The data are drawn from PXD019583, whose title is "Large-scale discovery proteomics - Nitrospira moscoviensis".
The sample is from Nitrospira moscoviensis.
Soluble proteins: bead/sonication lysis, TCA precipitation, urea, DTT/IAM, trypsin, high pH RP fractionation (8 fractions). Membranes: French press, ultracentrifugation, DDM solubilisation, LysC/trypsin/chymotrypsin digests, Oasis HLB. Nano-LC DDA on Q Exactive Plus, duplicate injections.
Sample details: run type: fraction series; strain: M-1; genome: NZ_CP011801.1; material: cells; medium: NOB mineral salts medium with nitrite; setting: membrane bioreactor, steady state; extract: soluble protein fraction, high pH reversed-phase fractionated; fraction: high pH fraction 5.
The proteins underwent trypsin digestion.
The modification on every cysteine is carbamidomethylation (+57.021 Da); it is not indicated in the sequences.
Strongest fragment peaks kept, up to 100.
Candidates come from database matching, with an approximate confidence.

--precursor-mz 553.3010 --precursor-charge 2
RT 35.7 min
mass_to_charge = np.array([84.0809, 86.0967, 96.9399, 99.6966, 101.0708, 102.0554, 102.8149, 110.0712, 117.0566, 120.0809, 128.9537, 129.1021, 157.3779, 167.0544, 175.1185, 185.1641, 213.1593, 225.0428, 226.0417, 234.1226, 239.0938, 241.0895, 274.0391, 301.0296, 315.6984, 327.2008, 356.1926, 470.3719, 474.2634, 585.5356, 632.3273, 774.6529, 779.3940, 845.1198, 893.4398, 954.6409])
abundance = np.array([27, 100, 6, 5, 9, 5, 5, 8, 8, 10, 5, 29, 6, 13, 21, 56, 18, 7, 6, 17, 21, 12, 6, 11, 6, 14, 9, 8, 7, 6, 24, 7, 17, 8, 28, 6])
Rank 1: IVNFSATPTR (confidence 90%)
Monoisotopic mass: 1104.5928 Da
Explained intensity: 55%
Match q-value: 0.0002
Source protein: Putative helicase (NITMOv2_3787, A0A0K2GGT4)
Protein positions: 176-185
Organism: Nitrospira moscoviensis
Order not shown by the fragments: I1-V2, S5-T9
Peak labels: 86.0967: L/I immonium, 120.0809: F immonium, 175.1185: y1, 185.1641: a2, 213.1593: b2, 327.2008: b3, 356.1926: y3-NH3, 474.2634: b4, 632.3273: y6, 779.3940: y7, 893.4398: y8